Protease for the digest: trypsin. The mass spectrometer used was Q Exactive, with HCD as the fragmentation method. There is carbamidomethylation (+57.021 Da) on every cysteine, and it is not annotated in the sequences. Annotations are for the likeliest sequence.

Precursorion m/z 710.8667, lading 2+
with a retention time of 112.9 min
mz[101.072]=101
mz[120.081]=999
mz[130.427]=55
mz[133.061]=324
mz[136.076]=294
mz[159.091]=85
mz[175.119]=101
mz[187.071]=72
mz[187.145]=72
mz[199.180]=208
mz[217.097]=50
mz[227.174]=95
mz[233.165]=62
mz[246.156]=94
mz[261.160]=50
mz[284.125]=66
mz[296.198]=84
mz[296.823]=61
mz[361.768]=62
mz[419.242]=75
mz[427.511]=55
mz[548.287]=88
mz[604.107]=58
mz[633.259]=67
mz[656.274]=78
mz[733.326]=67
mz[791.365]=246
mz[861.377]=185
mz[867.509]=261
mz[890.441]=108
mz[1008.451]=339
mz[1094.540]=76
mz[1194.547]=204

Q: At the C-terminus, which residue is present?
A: Arginine, written R.

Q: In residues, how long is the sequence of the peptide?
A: 12 residues long.

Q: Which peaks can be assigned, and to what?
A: 175.119 -> y1 | 246.156 -> y2 | 733.326 -> y6 | 861.377 -> y7 | 1008.451 -> y8 | 1194.547 -> y10 | 227.174 -> b2 | 296.198 -> b3-H2O | 199.180 -> a2 | 187.071 -> internal DA | 101.072 -> Q immonium | 120.081 -> F immonium | 159.091 -> W immonium

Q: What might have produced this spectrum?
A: LLSVFQAWDDAR
Match probability: 0.99

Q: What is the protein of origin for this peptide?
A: ATP-dependent RNA helicase A (Dhx9, O70133), residues 920 to 931.

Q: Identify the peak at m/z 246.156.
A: m/z: 246.156 | Ion: y2 | Description: the last 2 residues (AR), charge 1+